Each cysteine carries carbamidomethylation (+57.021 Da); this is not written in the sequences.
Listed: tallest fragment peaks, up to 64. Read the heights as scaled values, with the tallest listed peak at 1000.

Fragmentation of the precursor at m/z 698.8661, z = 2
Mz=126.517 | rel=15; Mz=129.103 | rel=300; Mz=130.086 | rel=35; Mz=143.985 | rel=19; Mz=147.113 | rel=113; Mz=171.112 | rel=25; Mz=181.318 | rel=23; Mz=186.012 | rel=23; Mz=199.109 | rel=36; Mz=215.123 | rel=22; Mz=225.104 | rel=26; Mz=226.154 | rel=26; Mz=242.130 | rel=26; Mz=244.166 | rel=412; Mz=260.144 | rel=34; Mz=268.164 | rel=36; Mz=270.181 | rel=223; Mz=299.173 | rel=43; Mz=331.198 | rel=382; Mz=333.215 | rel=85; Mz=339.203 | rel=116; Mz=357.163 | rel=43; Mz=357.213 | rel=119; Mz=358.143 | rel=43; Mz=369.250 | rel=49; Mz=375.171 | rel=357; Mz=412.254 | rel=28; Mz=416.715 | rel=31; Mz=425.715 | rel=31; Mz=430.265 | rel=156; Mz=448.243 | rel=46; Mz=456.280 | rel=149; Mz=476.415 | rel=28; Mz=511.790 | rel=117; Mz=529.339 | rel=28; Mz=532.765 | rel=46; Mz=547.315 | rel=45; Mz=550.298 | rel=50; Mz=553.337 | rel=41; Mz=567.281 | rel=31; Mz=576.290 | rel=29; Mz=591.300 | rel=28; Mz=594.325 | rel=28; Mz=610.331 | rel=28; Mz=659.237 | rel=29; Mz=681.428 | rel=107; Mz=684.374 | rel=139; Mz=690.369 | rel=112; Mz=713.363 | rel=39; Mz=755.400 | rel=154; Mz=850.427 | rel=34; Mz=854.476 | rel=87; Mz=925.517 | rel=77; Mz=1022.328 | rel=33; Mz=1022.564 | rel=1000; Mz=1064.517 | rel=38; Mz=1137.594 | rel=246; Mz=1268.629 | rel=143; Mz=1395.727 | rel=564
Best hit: KMDPAVAHVDSVK, high
Chemical formula: C60H101N17O19S; Theoretical neutral mass: 1395.7180 Da; Explained intensity: 56%; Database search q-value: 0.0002; Order taken from the database: none
What each peak is: y1-H2O at 129.103, y1-NH3 at 130.086, y1 at 147.113, AV internal at 171.112, b2-H2O at 242.130, b2 at 260.144, PAV internal at 268.164, y3 at 333.215, PAVA internal at 339.203, b3-H2O at 357.163, b3-NH3 at 358.143, b3 at 375.171, b8-H2O²⁺ at 416.715, b8²⁺ at 425.715, y4 at 448.243, y10²⁺ at 511.790, b10²⁺ at 532.765, y5 at 547.315, b11-H2O²⁺ at 567.281, b11²⁺ at 576.290, y6 at 684.374, b7 at 713.363, y7 at 755.400, b8 at 850.427, y8 at 854.476, y9 at 925.517, y10 at 1022.564, b10 at 1064.517, y11 at 1137.594, y12 at 1268.629

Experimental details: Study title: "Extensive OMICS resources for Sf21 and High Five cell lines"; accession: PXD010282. The study covers Spodoptera frugiperda and Trichoplusia ni. Conditions of this sample: strain: High Five; material: cells; extract: tryptic peptides, high pH reversed-phase prefractionated; method: MaxQuant Andromeda peak list, HCD FTMS. The protein sample was treated with trypsin for digestion. Fragments with a clear isotope pattern were recalculated as singly charged ions.